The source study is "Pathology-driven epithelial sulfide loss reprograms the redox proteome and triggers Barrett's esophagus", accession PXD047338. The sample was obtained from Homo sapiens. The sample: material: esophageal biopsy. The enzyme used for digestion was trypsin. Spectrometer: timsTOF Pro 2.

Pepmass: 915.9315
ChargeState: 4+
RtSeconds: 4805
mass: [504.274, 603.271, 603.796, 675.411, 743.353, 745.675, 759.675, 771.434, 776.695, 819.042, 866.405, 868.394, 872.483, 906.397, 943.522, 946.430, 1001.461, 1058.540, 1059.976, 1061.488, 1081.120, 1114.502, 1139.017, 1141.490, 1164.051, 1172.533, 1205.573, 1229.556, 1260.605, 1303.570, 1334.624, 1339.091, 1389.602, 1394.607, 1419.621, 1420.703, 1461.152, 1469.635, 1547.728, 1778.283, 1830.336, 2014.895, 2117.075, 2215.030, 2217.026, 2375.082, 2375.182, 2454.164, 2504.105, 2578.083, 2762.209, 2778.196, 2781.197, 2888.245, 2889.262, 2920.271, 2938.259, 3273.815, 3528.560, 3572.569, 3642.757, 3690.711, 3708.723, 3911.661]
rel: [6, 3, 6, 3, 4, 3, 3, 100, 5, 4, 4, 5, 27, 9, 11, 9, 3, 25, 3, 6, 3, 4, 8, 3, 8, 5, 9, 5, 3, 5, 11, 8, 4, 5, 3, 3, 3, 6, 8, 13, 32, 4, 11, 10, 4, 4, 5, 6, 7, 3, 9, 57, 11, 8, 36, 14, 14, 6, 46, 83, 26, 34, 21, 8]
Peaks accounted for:
mz,ion
504.274,y4+
743.353,b19+++
771.434,y7+
868.394,b22+++
872.483,y8+
943.522,y9+
1058.540,y10+
1114.502,b19++
1164.051,b20++
1205.573,y11+
1334.624,y12+
1389.602,b11+
1547.728,y14+
2014.895,b17+
First choice: KNHEEEMKEFSNQVVGQVNVEM(ox)DATPGIDLTR [0.90]
Modified residues: oxidation on M22; Formula: C153H246N44O56S2; Calculated monoisotopic mass: 3659.7196 Da; Precursor mass error: -6.2 ppm; Observed mass: 3659.697 Da; Order not shown by the fragments: K1-S11, N12-Q17, P26-I28, D29-R32